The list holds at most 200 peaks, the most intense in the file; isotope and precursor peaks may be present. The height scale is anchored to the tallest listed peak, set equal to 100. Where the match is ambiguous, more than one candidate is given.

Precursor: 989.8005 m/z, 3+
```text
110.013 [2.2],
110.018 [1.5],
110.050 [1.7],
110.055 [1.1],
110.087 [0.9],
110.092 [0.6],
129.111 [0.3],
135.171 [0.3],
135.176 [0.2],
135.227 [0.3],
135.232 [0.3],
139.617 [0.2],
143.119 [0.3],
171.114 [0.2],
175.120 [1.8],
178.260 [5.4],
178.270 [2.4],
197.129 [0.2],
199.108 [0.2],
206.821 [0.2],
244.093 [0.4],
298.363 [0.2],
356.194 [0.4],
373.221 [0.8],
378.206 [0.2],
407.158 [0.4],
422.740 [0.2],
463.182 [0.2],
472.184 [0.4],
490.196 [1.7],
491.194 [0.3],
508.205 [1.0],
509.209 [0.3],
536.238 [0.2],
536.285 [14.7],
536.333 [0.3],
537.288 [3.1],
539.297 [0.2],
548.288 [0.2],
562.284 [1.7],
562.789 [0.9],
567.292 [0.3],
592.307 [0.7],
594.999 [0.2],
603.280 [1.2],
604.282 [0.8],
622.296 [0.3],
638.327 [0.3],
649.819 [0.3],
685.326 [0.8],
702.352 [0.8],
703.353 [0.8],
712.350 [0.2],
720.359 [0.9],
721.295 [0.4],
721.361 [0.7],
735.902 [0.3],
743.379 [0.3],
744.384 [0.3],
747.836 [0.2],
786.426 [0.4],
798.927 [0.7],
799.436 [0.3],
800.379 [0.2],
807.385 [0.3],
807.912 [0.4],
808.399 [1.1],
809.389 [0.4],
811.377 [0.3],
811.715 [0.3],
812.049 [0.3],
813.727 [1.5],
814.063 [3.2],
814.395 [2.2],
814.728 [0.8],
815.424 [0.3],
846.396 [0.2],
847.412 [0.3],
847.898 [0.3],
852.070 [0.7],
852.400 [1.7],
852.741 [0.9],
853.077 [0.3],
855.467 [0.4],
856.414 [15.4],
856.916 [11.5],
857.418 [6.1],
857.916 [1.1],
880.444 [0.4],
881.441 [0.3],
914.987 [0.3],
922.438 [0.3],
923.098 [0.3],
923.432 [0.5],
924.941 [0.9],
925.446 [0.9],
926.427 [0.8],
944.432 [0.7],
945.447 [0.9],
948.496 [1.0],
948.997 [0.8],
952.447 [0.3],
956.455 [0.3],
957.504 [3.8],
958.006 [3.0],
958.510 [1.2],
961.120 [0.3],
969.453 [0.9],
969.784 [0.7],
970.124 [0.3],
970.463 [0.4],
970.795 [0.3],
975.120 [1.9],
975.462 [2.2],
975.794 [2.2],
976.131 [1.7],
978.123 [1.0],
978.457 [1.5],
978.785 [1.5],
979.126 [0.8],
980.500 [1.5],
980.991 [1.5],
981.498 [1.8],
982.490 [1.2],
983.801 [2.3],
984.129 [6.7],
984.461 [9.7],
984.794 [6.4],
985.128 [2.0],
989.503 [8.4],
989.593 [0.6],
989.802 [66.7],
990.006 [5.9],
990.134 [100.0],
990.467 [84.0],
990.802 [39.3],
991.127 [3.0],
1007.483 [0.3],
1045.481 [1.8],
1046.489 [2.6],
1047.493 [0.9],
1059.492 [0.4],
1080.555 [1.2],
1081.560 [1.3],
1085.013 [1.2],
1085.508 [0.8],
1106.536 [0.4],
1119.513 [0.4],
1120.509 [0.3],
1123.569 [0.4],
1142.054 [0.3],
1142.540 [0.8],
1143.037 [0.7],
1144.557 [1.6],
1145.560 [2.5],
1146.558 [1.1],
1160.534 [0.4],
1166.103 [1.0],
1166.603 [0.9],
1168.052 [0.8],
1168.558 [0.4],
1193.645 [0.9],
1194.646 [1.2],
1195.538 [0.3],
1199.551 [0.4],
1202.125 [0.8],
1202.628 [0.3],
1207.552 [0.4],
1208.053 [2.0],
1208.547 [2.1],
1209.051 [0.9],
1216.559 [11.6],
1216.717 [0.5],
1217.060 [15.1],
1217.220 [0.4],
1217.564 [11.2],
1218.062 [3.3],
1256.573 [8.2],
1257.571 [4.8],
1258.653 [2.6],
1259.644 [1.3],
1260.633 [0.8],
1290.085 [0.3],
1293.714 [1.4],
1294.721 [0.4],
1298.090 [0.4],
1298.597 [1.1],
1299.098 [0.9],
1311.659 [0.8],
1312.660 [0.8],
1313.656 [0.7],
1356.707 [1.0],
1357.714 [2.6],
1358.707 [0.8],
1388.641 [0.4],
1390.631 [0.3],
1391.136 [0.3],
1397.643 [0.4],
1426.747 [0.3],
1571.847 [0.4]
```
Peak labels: 143.119 a2, 171.114 b2, 175.120 y1, 199.108 PT internal, 356.194 y3-NH3, 373.221 y3, 536.285 y4, 537.288 y4 13C, 562.284 b11 2+, 562.789 b11 2+ 13C, 685.326 b7, 809.389 y7, 847.412 b16-H2O 2+, 847.898 b16-NH3 2+, 856.414 b16 2+, 856.916 b16 2+ 13C, 857.418 b16 2+ 13C2, 857.916 b16 2+ 13C3, 924.941 b17 2+, 925.446 b17 2+ 13C, 956.455 y8, 983.801 p-H2O 3+, 984.129 p-NH3 3+, 984.461 p-NH3 3+ 13C, 984.794 p-NH3 3+ 13C2, 985.128 p-NH3 3+ 13C3, 989.802 p 3+, 990.134 p 3+ 13C, 990.467 p 3+ 13C2, 990.802 p 3+ 13C3, 1085.013 y18 2+, 1085.508 y18 2+ 13C, 1106.536 b11-NH3, 1119.513 y9, 1120.509 y9 13C, 1123.569 b11, 1207.552 b22-H2O 2+, 1208.053 b22-NH3 2+, 1208.547 b22-NH3 2+ 13C, 1209.051 b22-NH3 2+ 13C2, 1216.559 b22 2+, 1217.060 b22 2+ 13C, 1217.564 b22 2+ 13C2, 1218.062 b22 2+ 13C3, 1256.573 y10, 1257.571 y10 13C, 1298.090 b23 2+, 1298.597 b23 2+ 13C, 1299.098 b23 2+ 13C2, 1388.641 b25-NH3 2+, 1390.631 y24-NH3 2+, 1391.136 y24-NH3 2+ 13C
Proposed sequence: AVGGEDRNPARPQFTDHYFTGDYPTR
Certainty: 0.90
Modifications: none | Monoisotopic mass: 2966.3696 Da | Intensity explained: 76% | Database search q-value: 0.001 | Source protein: Amidophosphoribosyltransferase (purF, P77935) | Position in protein: 451-476 | Observed mass: 2966.380 Da
Probably co-isolated: ENYTIVIVTHSM(+15.99)QQAAR (2+, m/z 989.00): 244.093 b2, 407.158 b3, 508.205 b4, 720.359 b6, 807.385 y7, 1045.481 y9, 1144.557 y10, 1356.707 y12

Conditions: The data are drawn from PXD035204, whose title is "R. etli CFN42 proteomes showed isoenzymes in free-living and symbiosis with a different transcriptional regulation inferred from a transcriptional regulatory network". This sample is of Rhizobium etli CFN 42 origin. Proteins were proteolysed with trypsin. Fragment spectra were generated by HCD and measured on LTQ.